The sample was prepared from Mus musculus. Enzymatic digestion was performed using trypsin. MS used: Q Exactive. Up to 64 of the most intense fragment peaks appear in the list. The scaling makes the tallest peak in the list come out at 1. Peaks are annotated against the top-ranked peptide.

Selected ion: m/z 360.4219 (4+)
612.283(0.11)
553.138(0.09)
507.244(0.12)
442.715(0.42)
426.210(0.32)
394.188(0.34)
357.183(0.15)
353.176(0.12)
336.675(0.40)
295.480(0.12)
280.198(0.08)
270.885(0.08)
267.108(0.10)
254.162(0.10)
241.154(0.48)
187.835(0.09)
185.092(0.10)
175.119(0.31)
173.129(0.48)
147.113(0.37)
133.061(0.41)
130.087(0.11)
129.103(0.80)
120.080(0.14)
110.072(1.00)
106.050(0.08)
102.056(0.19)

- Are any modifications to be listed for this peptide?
  No reportable modification.

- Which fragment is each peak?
  y1+ = 175.119, y5++ = 336.675, y6++ = 394.188, y7++ = 442.715, y7+++ = 295.480, b2+ = 254.162, b4+ = 426.210, Imm-E = 102.056

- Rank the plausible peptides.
  * RPGDEPDDRPER (99%)

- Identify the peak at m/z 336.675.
  The peak at m/z 336.675 is assigned to y5++, which represents the last 5 residues (DRPER), charge 2+.

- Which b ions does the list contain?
  b2 and b4.

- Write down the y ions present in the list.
  y1, y5, y6 and y7.

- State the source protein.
  Voltage-dependent P/Q-type calcium channel subunit alpha-1A (Cacna1a, P97445), residues 932 to 943.